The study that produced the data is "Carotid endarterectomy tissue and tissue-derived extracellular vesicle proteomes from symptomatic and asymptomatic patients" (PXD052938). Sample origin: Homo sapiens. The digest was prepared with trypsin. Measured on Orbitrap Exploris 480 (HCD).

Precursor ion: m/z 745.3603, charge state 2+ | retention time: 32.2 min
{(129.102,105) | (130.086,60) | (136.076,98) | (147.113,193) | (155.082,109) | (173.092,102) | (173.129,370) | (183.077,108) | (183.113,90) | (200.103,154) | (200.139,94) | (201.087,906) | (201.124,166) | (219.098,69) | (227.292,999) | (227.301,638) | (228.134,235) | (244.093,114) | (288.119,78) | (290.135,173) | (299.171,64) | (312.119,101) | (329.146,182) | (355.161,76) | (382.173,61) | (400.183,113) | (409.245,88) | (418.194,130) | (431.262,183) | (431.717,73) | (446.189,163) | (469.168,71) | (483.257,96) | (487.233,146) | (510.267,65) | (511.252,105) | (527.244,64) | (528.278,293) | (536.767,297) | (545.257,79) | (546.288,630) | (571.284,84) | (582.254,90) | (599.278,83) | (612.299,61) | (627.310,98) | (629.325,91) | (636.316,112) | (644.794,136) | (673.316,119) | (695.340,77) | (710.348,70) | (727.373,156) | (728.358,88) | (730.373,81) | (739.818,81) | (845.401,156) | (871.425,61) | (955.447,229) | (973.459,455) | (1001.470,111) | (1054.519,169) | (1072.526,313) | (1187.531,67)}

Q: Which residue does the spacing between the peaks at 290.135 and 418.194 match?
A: Between the peaks lies a gap of 128.059, matching glutamine (Q), for which the residue mass is 128.059.

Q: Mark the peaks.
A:
- 219.098: y2
- 290.135: y3
- 418.194: y4
- 228.134: b2
- 528.278: b6
- 629.325: b7
- 730.373: b8
- 845.401: b9
- 973.459: b10
- 1072.526: b11
- 201.087: y2-H2O
- 400.183: y4-H2O
- 627.310: y6-H2O
- 355.161: b4-NH3
- 510.267: b6-H2O
- 511.252: b6-NH3
- 612.299: b7-NH3
- 955.447: b10-H2O
- 1054.519: b11-H2O
- 200.139: a2
- 299.171: int(VQA)
- 329.146: int(QAE)
- 446.189: int(TTDQ)

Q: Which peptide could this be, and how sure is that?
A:
* QVGSGVTTDQVQAEA - confident, 99%

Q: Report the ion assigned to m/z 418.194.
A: m/z 418.194 is identified as y4, representing the last 4 residues (QAEA), charge 1+.